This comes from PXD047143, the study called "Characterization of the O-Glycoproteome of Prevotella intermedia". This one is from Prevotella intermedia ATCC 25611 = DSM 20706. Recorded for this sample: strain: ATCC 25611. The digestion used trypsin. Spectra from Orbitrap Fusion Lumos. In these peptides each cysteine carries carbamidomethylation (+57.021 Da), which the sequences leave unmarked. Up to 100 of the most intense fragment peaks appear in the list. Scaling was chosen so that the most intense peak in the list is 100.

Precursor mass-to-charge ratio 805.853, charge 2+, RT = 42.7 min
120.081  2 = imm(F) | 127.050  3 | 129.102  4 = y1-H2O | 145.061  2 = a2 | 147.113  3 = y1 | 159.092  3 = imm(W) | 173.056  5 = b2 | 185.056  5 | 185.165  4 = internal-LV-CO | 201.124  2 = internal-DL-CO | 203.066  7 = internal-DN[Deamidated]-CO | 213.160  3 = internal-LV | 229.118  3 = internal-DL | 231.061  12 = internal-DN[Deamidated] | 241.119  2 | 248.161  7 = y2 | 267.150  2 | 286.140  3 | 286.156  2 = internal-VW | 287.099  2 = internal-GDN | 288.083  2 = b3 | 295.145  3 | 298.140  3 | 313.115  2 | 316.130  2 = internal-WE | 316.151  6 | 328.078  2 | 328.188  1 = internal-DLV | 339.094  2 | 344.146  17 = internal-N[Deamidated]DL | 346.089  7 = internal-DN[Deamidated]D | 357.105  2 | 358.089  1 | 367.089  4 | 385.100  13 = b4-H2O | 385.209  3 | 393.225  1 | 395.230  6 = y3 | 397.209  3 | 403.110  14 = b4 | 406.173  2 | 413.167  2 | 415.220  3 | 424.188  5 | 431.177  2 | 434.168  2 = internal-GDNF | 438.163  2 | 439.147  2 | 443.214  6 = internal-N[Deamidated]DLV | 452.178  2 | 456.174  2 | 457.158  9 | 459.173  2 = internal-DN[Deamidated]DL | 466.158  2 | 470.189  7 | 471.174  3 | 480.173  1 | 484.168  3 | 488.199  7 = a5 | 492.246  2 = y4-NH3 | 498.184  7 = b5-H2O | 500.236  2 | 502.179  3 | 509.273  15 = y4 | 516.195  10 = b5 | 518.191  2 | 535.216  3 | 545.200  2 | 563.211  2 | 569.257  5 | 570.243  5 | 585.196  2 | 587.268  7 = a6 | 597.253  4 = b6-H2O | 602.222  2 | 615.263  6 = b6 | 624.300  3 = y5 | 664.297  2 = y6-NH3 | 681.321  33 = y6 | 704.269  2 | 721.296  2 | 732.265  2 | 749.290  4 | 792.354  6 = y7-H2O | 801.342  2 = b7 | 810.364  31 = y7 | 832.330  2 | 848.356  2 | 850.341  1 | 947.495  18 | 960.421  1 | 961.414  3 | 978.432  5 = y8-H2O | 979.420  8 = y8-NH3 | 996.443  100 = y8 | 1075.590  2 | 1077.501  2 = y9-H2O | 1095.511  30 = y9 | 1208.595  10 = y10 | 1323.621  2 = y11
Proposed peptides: {"GDN[Deamidated]DLVWEGDNFTK": "secure"}
Molecular formula: C70H99N17O27 | Theoretical neutral mass: 1609.6896 Da | Intensity explained: 72% | Observed mass: 1609.691 Da